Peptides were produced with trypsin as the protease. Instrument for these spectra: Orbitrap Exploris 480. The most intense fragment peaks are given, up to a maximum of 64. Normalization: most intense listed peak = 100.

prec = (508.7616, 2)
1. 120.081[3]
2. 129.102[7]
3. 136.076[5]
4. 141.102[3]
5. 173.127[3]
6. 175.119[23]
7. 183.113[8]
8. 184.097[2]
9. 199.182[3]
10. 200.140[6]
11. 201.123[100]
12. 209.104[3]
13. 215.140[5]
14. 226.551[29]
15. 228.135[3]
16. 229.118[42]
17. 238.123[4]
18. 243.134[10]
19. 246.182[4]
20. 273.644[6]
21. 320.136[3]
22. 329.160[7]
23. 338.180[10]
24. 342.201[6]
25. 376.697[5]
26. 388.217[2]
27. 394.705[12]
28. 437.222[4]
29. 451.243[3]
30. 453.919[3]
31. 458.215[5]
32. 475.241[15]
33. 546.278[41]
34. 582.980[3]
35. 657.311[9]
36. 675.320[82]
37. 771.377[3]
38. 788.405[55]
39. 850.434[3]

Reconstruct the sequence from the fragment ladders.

Neutral mass 1015.509 Da (precursor m/z 508.7616, 2+).

y series | from C-terminus | start H2O + H+ (19.018):
y1 175.119: +156.101 = R
y2 338.180: +163.061 = Y
y3 475.241: +137.061 = H
y4 546.278: +71.037 = A
y5 675.320: +129.042 = E
y6 788.405: +113.085 = L/I
Beyond the last y ion, up to the whole peptide (MH+): 228.11 = a gap that could be D + L/I, or E + V, or M + P

b series, N-terminal end first, starting from the mass of a proton (1.007):
b2 229.118: +228.111 = a gap that could be D + L/I, or E + V, or M + P
b3 342.201: +113.083 = L/I

Together the steps give [gap 228.111]LEAHYR, with each open stretch written as its mass. Each L may be isoleucine.

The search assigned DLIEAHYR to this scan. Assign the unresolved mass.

228.111 Da is DL, whose residues add up to 228.111.
The whole peptide comes to 1015.509 Da, against 1015.509 measured.

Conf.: secure
Explained peaks:
m/z 136.076: imm. Y
m/z 175.119: y1
m/z 201.123: a2
m/z 209.104: int. AH
m/z 215.140: int. IE-CO
m/z 229.118: b2
m/z 243.134: int. IE
m/z 273.644: y4(2+)
m/z 329.160: y5-H2O(2+)
m/z 338.180: y2
m/z 342.201: b3
m/z 394.705: y6(2+)
m/z 451.243: y7(2+)
m/z 458.215: y3-NH3
m/z 475.241: y3
m/z 546.278: y4
m/z 657.311: y5-H2O
m/z 675.320: y5
m/z 771.377: y6-NH3
m/z 788.405: y6